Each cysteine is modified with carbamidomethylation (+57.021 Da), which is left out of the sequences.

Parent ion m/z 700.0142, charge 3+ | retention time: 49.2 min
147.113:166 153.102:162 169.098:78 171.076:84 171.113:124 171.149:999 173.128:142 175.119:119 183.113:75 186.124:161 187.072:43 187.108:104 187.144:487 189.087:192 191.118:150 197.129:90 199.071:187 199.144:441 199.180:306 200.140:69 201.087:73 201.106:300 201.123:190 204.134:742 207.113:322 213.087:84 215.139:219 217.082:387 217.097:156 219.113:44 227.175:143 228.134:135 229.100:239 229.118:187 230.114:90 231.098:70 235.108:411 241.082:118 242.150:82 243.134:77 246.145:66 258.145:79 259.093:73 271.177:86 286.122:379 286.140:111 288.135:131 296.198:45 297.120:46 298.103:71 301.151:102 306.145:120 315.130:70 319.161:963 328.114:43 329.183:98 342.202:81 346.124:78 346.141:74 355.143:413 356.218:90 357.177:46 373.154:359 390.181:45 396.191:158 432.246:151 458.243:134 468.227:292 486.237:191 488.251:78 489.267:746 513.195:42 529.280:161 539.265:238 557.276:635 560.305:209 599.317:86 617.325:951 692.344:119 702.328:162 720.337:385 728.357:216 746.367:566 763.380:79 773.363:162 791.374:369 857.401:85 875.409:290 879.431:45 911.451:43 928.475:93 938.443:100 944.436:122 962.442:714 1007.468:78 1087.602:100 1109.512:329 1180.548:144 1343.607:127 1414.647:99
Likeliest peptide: VVPM[+15.9949]GAIAYAFSEEGAGIDGK
Estimated confidence: 75%
Competing matches: VVPMGSIAYAFSEEGAGIDGK 15%
More than one sequence is compatible with the scan.
Measured neutral mass: 2097.021 Da
Peak assignments under the best match: 147.113 [y1], 171.113 [internal GI], 171.149 [a2], 186.124 [y2-18], 187.072 [internal EG], 187.108 [y2-17], 189.087 [internal SE-28], 191.118 [internal AF-28], 197.129 [internal VP], 199.071 [internal SE-18], 199.144 [b2], 201.123 [internal ID-28], 204.134 [y2], 207.113 [internal AY-28], 217.082 [internal SE], 219.113 [internal AF], 229.118 [internal ID], 231.098 [internal EE-28], 235.108 [internal AY], 241.082 [internal EE-18], 242.150 [internal GAI], 259.093 [internal EE], 286.140 [internal GID], 296.198 [b3], 301.151 [y3-18], 306.145 [internal AYA], 315.130 [internal EGAG], 319.161 [y3], 328.114 [internal SEE-18], 346.124 [internal SEE], 357.177 [internal AGID], 373.154 [internal PM[+15.9949]GA], 432.246 [y4], 486.237 [internal PM[+15.9949]GAI], 489.267 [y5], 557.276 [internal PM[+15.9949]GAIA], 560.305 [y6], 599.317 [y7-18], 617.325 [y7], 728.357 [y8-18], 746.367 [y8], 791.374 [y16-17^2], 857.401 [y9-18], 875.409 [y9], 944.436 [y10-18], 962.442 [y10], 1109.512 [y11], 1180.548 [y12], 1343.607 [y13], 1414.647 [y14]

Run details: The origin of the sample is Roseburia intestinalis L1-82. The study asks how the gut Firmicute Roseburia intestinalis degrades dietary β-mannans. Cultures grown on YCFA with glucose or acetylated galactoglucomannan (AcGGM) as sole carbon source were compared by label-free proteomics of gel-fractionated proteins. Protease used: trypsin. Fragmentation by HCD; spectra measured on Q Exactive.